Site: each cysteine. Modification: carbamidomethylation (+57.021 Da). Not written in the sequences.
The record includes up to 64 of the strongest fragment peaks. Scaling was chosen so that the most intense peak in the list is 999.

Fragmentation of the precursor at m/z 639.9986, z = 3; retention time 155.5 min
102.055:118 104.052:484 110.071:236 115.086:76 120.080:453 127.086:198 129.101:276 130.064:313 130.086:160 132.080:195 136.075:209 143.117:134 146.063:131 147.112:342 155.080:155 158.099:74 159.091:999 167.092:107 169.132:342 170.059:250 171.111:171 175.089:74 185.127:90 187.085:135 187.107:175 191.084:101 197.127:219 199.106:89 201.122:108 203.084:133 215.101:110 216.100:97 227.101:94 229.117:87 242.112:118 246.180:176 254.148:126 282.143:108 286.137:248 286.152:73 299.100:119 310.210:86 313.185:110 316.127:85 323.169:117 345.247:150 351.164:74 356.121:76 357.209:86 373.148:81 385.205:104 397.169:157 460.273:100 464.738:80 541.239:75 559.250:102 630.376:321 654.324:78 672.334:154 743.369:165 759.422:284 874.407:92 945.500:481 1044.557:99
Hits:
1) MSSGPVIAMVWEGLDVVK [near certain]
Modified residues: none
Chemical formula: C86H140N20O25S2
Calculated mass: 1916.9740 Da
Precursor mass error: -0.0 ppm
Intensity explained: 70%
Bonds covered: 11 of 17
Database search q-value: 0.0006
Precursor neutral mass: 1916.974 Da
Peptide ends: one end was not made by the enzyme
Peak labels: 102.055 [imm(E)] | 104.052 [imm(M)] | 127.086 [internal-GP-CO] | 129.101 [y1-H2O] | 130.086 [y1-NH3] | 143.117 [internal-GL-CO] | 147.112 [y1] | 155.080 [internal-GP] | 159.091 [imm(W)] | 169.132 [internal-PV-CO] | 171.111 [internal-GL] | 175.089 [internal-AM-CO] | 185.127 [internal-IA] | 187.107 [internal-DV-CO] | 191.084 [a2] | 197.127 [internal-PV] | 201.122 [internal-LD-CO] | 203.084 [internal-AM] | 215.101 [internal-DV] | 229.117 [internal-LD] | 242.112 [internal-SGP] | 246.180 [y2] | 254.148 [internal-GPV] | 286.137 [internal-GLD] | 286.152 [internal-VW] | 310.210 [internal-PVI] | 316.127 [internal-WE] | 345.247 [y3] | 373.148 [internal-WEG] | 385.205 [internal-GLDV] | 460.273 [y4] | 464.738 [y8-NH3^2] | 541.239 [b6-H2O] | 559.250 [b6] | 630.376 [y6] | 654.324 [b7-H2O] | 672.334 [b7] | 743.369 [b8] | 759.422 [y7] | 874.407 [b9] | 945.500 [y8] | 1044.557 [y9]

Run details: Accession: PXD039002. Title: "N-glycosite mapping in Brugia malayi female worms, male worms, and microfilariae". The material is from Brugia malayi. Sample details: material: microfilariae; time: microfilariae; treatment: PNGase F deglycosylation in 18O water; extract: total tryptic peptides (no enrichment). Peptides were generated by digestion with trypsin. The measurements used Q Exactive as the mass spectrometer and HCD for fragmentation.